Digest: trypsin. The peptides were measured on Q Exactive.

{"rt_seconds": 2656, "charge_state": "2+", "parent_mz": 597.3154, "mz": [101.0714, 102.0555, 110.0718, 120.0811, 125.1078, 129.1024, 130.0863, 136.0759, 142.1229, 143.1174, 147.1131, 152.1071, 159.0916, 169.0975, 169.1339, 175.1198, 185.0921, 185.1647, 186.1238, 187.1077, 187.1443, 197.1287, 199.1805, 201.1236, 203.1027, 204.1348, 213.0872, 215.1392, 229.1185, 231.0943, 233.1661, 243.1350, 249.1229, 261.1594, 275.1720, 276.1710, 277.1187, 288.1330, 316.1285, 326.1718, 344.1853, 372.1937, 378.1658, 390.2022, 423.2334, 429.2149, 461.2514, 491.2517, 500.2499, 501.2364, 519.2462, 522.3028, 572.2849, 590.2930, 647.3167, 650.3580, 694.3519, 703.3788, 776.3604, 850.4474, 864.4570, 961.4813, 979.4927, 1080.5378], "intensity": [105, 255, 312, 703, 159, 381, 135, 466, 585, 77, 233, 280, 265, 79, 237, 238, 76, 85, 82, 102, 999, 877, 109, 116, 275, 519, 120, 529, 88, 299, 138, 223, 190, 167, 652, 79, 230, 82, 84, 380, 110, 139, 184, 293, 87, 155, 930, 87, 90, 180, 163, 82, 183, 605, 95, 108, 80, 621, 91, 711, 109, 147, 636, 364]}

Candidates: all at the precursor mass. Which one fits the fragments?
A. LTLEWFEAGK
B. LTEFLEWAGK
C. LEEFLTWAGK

B, that is, LTEFLEWAGK. b and y ion matches: 6 for A, 12 for B and 7 for C.

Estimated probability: 0.99
Annotated peaks: y1 at 147.1131, y2 at 204.1348, y3 at 275.1720, y4 at 461.2514, y5 at 590.2930, y6 at 703.3788, y7 at 850.4474, y8 at 979.4927, y9 at 1080.5378, b2 at 215.1392, b3 at 344.1853, b4 at 491.2517, y1-H2O at 129.1024, y1-NH3 at 130.0863, y2-H2O at 186.1238, y2-NH3 at 187.1077, y5-H2O at 572.2849, y8-H2O at 961.4813, b2-H2O at 197.1287, b3-H2O at 326.1718, a2 at 187.1443, int. FL-CO at 233.1661, int. LE at 243.1350, int. EF-CO at 249.1229, int. FL at 261.1594, int. EF at 277.1187, int. EW-CO at 288.1330, int. EW at 316.1285, int. EFL-H2O at 372.1937, int. TEF at 378.1658, int. EFL at 390.2022, int. LEW at 429.2149, int. LEWA at 500.2499, int. EFLE at 519.2462, Imm-E at 102.0555, Imm-F at 120.0811, Imm-W at 159.0916